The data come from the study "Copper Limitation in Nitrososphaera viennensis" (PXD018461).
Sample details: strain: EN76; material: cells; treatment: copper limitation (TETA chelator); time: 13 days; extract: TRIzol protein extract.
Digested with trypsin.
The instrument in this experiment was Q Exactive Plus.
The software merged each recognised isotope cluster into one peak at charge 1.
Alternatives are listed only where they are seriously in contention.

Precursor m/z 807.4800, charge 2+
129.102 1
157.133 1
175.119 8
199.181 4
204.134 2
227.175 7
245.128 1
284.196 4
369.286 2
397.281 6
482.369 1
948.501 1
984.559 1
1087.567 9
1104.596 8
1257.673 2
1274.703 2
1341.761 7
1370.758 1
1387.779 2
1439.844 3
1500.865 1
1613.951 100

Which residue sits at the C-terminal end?
Residue: arginine (R).

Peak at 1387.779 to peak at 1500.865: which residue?
The gap comes to 113.086. The residue that fits is leucine or isoleucine (L/I), residue mass 113.084.

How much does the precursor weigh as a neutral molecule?
Evaluating 2 × (m/z − 1.00728) gives 1612.945 Da.

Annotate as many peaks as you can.
* 175.119 = y_1
* 1104.596 = y_8
* 1274.703 = y_10
* 1387.779 = y_11
* 1500.865 = y_12
* 227.175 = b_2
* 397.281 = b_4
* 1439.844 = b_12
* 1087.567 = y_8-NH3
* 1257.673 = y_10-NH3
* 1370.758 = y_11-NH3
* 199.181 = a_2
* 369.286 = a_4
* 1613.951 = precursor
* 284.196 = int LIG

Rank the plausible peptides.
- ILIGLPWLTRFER [very strong]